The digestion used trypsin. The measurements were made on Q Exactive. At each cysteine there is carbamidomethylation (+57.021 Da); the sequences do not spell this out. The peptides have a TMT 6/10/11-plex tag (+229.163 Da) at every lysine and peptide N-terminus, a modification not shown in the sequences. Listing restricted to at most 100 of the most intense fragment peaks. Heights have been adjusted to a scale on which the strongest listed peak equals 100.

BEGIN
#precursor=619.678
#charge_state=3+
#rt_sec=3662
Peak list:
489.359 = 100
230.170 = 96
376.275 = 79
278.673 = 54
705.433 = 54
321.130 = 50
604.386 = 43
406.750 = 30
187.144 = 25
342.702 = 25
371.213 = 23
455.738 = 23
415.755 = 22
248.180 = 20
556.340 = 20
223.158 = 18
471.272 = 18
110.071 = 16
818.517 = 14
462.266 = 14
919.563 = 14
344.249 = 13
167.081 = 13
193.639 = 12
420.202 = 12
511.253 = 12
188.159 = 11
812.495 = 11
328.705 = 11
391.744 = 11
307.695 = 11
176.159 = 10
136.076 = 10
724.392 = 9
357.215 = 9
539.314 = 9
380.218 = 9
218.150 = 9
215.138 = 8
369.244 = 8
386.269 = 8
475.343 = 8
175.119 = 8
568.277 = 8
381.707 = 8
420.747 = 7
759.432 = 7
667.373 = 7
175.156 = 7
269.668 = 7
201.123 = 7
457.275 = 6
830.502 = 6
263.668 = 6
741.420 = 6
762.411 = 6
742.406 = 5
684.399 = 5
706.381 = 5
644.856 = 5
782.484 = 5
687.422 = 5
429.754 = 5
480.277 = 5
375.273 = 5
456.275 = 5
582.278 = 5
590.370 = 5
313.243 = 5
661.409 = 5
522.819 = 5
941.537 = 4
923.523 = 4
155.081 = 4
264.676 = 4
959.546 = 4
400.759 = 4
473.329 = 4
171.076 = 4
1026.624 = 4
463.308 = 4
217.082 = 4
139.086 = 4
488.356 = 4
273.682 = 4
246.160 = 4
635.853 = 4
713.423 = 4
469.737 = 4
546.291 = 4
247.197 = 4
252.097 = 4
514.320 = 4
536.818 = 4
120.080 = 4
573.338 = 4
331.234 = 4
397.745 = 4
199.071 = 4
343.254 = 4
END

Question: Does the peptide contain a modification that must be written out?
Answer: Yes, as follows: phosphorylation on T3.

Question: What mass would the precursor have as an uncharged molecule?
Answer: First m/z − 1.00728, then × 3: 1856.012 Da.

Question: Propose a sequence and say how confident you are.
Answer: RST[Phospho]QGVTLTDLK [95%]

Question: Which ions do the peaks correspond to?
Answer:
y2	489.359
cleaved tag	230.170
y1	376.275
b3-98^2+	278.673
y4	705.433
y3	604.386
int. TL-28	187.144
b4-98^2+	342.702
b5-98^2+	371.213
b3-98	556.340
b7-98^2+	471.272
y5	818.517
y6	919.563
b1^2+	193.639
b5^2+	420.202
b7-18^2+	511.253
int. TL	215.138
b1	386.269
b6-98^2+	420.747
int. VT	201.123
b5-98	741.420
b4-98	684.399
y4-18	687.422
b2-17	456.275
b7-98	941.537
y5-18^2+	400.759
int. TD	217.082
b10-98^2+	635.853
b6^2+	469.737
int. TD-18	199.071

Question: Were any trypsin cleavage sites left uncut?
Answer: It contains 1, located after R1.

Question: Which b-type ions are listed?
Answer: b1, b5 and b6.

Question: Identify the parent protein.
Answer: Protein phosphatase 1 regulatory subunit 12C (PPP1R12C, Q9BZL4), residues 558 to 569.